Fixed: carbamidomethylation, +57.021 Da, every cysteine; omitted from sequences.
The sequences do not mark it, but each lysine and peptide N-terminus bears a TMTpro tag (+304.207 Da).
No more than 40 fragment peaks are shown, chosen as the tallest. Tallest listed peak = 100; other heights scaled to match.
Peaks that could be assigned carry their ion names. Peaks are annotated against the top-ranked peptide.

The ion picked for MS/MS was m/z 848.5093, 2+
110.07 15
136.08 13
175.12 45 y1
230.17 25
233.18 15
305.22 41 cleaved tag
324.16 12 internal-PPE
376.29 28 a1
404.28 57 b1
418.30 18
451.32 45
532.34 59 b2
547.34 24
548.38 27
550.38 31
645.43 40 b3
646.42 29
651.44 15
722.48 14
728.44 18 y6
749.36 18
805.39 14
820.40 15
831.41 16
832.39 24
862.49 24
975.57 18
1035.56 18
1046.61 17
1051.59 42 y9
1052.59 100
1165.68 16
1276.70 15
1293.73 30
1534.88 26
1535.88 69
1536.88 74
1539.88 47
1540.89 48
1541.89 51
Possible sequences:
  VQLPPEIQLAQR - 90%
Modifications: only the fixed ones | Formula: C70[13C]7H131N19[15N]2O21 | Matched intensity: 27% | Bond coverage: 5 of 11 | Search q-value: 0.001 | Protein's organism: Homo sapiens | Neutral mass: 1695.004 Da | Order taken from the database: P4-E6, I7-Q11

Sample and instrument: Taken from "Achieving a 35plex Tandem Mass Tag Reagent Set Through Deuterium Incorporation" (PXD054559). The origin of the sample is Homo sapiens. Conditions of this sample: material: cells. The digest was prepared with trypsin. Dissociation method: HCD.